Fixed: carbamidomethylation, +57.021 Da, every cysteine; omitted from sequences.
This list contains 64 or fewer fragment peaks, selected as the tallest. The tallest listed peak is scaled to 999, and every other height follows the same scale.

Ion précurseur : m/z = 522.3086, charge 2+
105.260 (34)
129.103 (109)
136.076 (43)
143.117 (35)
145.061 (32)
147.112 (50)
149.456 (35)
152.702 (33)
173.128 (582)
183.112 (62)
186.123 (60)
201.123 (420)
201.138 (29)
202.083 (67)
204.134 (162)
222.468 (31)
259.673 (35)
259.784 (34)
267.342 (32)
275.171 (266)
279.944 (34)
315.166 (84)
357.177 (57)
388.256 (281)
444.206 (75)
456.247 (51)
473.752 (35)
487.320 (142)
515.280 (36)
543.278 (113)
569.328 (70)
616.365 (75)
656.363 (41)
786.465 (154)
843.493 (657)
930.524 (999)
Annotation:
- y1-H2O, 129.10
- int. SG, 145.06
- y1, 147.11
- a2, 173.13
- b2-H2O, 183.11
- y2-H2O, 186.12
- b2, 201.12
- int. SGG, 202.08
- y2, 204.13
- y3, 275.17
- b4, 315.17
- int. GGLE, 357.18
- y4, 388.26
- y5, 487.32
- y6, 616.37
- b7, 656.36
- y8, 786.47
- y9, 843.49
- y10, 930.52
Likeliest peptide: ISGGLEVLAGK
Probability: 99%
Modified residues: none
Explained intensity: 85%
Cleavages seen: 10 of 10
Protein: Acidic leucine-rich nuclear phosphoprotein 32 family member A (anp32a, Q7ZUP0)
Position in protein: 76-86
Species: Danio rerio
Order not shown by the fragments: none

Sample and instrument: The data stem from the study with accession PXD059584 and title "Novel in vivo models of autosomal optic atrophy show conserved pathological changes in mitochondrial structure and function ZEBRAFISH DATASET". Derived from Danio rerio. 25 larval heads lysed in LYSE buffer with beads and sonication; iST kit (PreOmics) digestion; C18 nano-LC (Ultimate 3000 RSLCnano) on Q Exactive, HCD; MaxQuant label-free quantification. Experimental condition: material: larval heads. Proteins were proteolysed with trypsin. The instrument was Q Exactive. Note that fragments of known charge are reported as if singly charged.